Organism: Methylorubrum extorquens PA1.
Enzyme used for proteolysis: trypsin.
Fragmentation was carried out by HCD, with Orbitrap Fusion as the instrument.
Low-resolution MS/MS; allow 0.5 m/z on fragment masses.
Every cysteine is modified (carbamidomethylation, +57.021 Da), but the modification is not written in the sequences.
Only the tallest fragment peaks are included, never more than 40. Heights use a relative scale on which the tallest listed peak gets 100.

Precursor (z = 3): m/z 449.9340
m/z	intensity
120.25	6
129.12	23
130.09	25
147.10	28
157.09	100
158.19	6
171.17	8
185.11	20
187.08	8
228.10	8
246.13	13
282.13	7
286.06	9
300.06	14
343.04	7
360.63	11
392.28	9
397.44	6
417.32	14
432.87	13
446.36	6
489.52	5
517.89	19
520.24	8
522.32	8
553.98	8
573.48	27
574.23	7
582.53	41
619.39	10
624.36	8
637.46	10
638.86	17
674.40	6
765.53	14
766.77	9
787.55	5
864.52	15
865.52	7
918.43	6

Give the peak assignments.
147.10,y1 +K
246.13,y2 +V
522.32,y4 +YL
637.46,y5 +D
765.53,y6 +K
864.52,y7 +V
432.87,y7(2+)
489.52,y8(2+) +I
517.89,y9(2+) +G
582.53,y10(2+) +E
638.86,y11(2+) +I
185.11,b2 +AI
129.12,y1-H2O
130.09,y1-NH3
228.10,y2-H2O
619.39,y5-H2O
573.48,y10-H2O(2+)
157.09,a2
865.52,y7+i

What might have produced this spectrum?
* AIEGIVKDYLVK (0.99)

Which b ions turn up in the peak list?
b2.